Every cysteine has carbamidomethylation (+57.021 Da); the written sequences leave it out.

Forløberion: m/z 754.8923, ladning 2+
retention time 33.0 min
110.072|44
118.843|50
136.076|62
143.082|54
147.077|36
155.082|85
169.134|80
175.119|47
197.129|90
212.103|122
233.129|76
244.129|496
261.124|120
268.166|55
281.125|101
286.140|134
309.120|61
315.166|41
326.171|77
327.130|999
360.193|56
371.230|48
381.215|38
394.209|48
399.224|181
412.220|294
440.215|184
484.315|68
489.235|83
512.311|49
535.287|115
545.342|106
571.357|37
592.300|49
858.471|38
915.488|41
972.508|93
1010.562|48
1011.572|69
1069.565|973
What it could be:
- PGGDIPGGPTDVLASR (99%)
Elemental formula: C64H105N19O23
Monoisotopic mass: 1507.7631 Da
Error: +4.6 ppm
Share of listed intensity explained: 67%
Cleavages seen: 9 of 15
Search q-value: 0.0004
Order not shown by the fragments: P1-G2, P9-D11, V12-S15
Annotated peaks:
110.072|44 (?)
118.843|50 (?)
136.076|62 (?)
143.082|54 (?)
147.077|36 (?)
155.082|85 (b2)
169.134|80 (?)
175.119|47 (y1)
197.129|90 (?)
212.103|122 (b3)
233.129|76 (?)
244.129|496 (?)
261.124|120 (?)
268.166|55 (internal-IPG)
281.125|101 (?)
286.140|134 (internal-GDI)
309.120|61 (b4-H2O)
315.166|41 (?)
326.171|77 (internal-DIP)
327.130|999 (b4)
360.193|56 (?)
371.230|48 (internal-VLAS)
381.215|38 (?)
394.209|48 (?)
399.224|181 (internal-DVLA)
412.220|294 (a5)
440.215|184 (b5)
484.315|68 (?)
489.235|83 (?)
512.311|49 (?)
535.287|115 (y11++)
545.342|106 (y5)
571.357|37 (?)
592.300|49 (?)
858.471|38 (y8)
915.488|41 (y9)
972.508|93 (y10)
1010.562|48 (?)
1011.572|69 (?)
1069.565|973 (y11)

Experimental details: Digestion: trypsin. Instrument = Q Exactive HF.